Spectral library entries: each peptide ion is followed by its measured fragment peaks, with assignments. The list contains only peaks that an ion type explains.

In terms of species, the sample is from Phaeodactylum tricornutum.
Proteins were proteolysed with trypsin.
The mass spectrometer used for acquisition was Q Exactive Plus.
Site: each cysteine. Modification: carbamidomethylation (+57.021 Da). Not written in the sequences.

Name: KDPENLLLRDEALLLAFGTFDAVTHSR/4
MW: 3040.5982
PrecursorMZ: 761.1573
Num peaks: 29
226.118 310 b2-H2O+
227.102 155 b2-NH3+
227.176 114 int LL
228.133 99 int NL
235.107 124 int FD-CO
244.128 350 b2+
262.149 109 y2+
263.100 138 int FD
335.682 132 y6++
385.215 101 int LRD
399.207 140 y3+
500.256 752 y4+
599.323 332 y5+
619.294 135 y11++
670.363 521 y6+
697.864 307 b12++
698.365 314 b12++ 13C
754.402 733 b13++
785.384 999 y7+
810.947 973 b14++
867.488 478 b15++
903.009 495 b16++
903.507 724 b16++ 13C
932.457 715 y8+
976.529 176 b17++
1033.506 395 y9+
1090.523 709 y10+
1237.595 451 y11+
1308.640 368 y12+
Probability: 99%

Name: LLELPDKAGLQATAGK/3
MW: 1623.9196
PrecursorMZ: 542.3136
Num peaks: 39
129.066 29 int AG
129.102 464 y1-H2O+
130.086 88 y1-NH3+
147.112 112 y1+
185.092 68 int PD-CO
186.123 64 y2-H2O+
199.180 999 a2+
204.134 234 y2+
213.086 126 int PD
215.138 342 int LE-CO
227.175 480 b2+
230.113 30 int TAG
243.133 212 int LE
244.129 69 int DK
275.170 148 y3+
341.181 180 int PDK
356.217 175 b3+
376.219 118 y4+
412.219 104 int PDKA
447.255 111 y5+
469.239 33 int PDKAG
472.779 141 y10++
530.295 93 y11++
558.287 57 y6-NH3+
569.812 55 y12-H2O++
570.305 75 y12-NH3++
575.313 82 y6+
578.817 534 y12++
582.323 70 int PDKAGL
635.359 117 y13++
688.398 45 y7+
690.875 43 y14-H2O++
699.878 30 y14++
745.416 290 y8+
798.447 31 y9-H2O+
816.455 299 y9+
944.552 98 y10+
1059.576 105 y11+
1156.628 142 y12+
Probability: 99%

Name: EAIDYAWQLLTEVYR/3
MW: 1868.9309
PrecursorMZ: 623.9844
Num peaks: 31
136.075 391 Imm-Y
159.091 750 Imm-W
173.092 129 a2+
175.119 367 y1+
183.075 87 b2-H2O+
197.128 62 int LT-H2O
201.086 196 b2+
201.122 62 int ID-CO
215.138 38 int LT
229.117 73 int ID
231.096 62 int TE
251.102 154 int DY-CO
258.122 83 int AW
279.096 73 int DY
296.161 81 b3-H2O+
315.143 59 int WQ
321.153 60 y2-NH3+
338.181 146 y2+
350.133 165 int DYA
411.184 241 b4-H2O+
437.250 269 y3+
566.291 288 y4+
574.252 162 b5-H2O+
663.297 91 b6+
667.339 999 y5+
762.412 57 y6-H2O+
780.421 701 y6+
875.502 44 y7-H2O+
893.503 461 y7+
1004.539 73 y8-NH3+
1021.564 161 y8+
Probability: 99%

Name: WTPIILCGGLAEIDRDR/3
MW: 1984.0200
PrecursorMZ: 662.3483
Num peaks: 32
143.117 54 int GL-CO
159.091 214 Imm-W
171.111 33 int GL
175.118 404 y1+
183.149 700 int PI-CO
199.179 98 int II-CO
211.143 590 int PI
223.626 39 y3++
227.175 55 int II
260.138 148 a2+
272.135 47 y2-H2O+
288.133 120 b2+
290.144 40 y2+
324.227 221 int PII
428.236 117 y3-H2O+
437.313 39 int PIIL
446.245 101 y3+
522.774 48 y9++
551.284 136 y10++
566.637 40 y15+++
622.787 47 y11-NH3++
631.297 393 y11++
674.358 34 y5+
687.840 632 y12++
744.383 986 y13++
800.925 287 y14++
840.451 45 y15-H2O++
849.450 999 y15++
857.411 53 y7-NH3+
1084.532 74 y10-NH3+
1244.561 60 y11-NH3+
1357.655 45 y12-NH3+
Probability: 99%

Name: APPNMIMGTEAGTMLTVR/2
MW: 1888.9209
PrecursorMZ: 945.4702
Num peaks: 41
141.102 603 a2+
158.092 51 y1-NH3+
169.096 372 b2+
175.118 325 y1+
201.122 39 int TV
212.102 204 int PN
215.138 42 int LT
218.095 47 int NM-CO
246.089 51 int NM
266.150 41 b3+
309.154 159 int PPN
343.142 232 int PNM
380.192 143 b4+
440.195 279 int PPNM
456.225 105 int PNMI
483.235 49 a5+
511.230 274 b5+
553.279 274 int PPNMI
596.321 109 a6+
607.287 53 b6-NH3+
619.361 42 y5+
624.316 147 b6+
684.322 101 int PPNMIM
755.360 41 b7+
777.435 92 y7+
848.464 212 y8+
861.429 49 y16++
900.940 46 y17-H2O++
901.445 143 y17-NH3++
909.948 976 y17++
977.508 124 y9+
1078.558 121 y10+
1117.552 47 y11-H2O+
1135.576 725 y11+
1248.587 39 y12-H2O+
1249.595 49 y12-NH3+
1266.612 999 y12+
1379.696 513 y13+
1510.747 201 y14+
1624.760 139 y15+
1721.833 990 y16+
Probability: 99%